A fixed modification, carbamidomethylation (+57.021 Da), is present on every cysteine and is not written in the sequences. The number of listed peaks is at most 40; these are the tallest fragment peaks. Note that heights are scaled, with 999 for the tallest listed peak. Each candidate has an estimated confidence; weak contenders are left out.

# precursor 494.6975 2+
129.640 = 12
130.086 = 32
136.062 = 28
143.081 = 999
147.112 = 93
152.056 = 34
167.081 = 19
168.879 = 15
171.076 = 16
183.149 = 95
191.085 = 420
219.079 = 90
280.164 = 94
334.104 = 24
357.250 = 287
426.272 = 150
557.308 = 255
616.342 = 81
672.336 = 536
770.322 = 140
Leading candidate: SMDMS(+79.97)PIK, 99%
Molecular formula: C37H66N9O16PS2; Intensity explained: 59%; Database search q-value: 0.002; Protein: ATP-dependent RNA helicase DHX8 (DHX8, Q14562); Residues: 456-463; Organism: Homo sapiens; Peptide ends: one end was not made by the enzyme
Fragment ions: y1 147.11, y3 357.25, y6 770.32, b2 219.08, b3 334.10, y1-NH3 130.09, y4-H3PO4 426.27, y5-H3PO4 557.31, y6-H3PO4 672.34, a2 191.09

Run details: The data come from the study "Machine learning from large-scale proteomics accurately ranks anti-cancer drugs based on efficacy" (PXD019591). The origin of the sample is Homo sapiens. Sample details: material: cancer cell line. Protein cleavage by trypsin. Spectra from Q Exactive Plus.